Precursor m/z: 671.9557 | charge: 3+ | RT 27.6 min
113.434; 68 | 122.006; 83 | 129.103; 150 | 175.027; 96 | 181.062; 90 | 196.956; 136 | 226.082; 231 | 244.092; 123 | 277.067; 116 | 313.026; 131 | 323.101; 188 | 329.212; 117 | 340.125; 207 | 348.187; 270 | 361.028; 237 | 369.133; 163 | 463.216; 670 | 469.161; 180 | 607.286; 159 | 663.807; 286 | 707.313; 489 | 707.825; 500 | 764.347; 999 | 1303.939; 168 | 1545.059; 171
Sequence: ENNENSNSNSHNPLN[+0.9840]GSGK
ID confidence: 85%
Could also be: none
Backbone bonds with an ion: 6 of 18
Species: Homo sapiens
Annotation:
129.103	y1-H2O
226.082	b2-H2O
244.092	b2
340.125	b3-H2O
348.187	y4
463.216	y5
469.161	b4-H2O
663.807	y13(2+)
707.313	y14(2+)
764.347	y15(2+)

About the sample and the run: The biological source of the sample is Homo sapiens. The proteins had been digested by trypsin. Tandem mass spectra were obtained by HCD.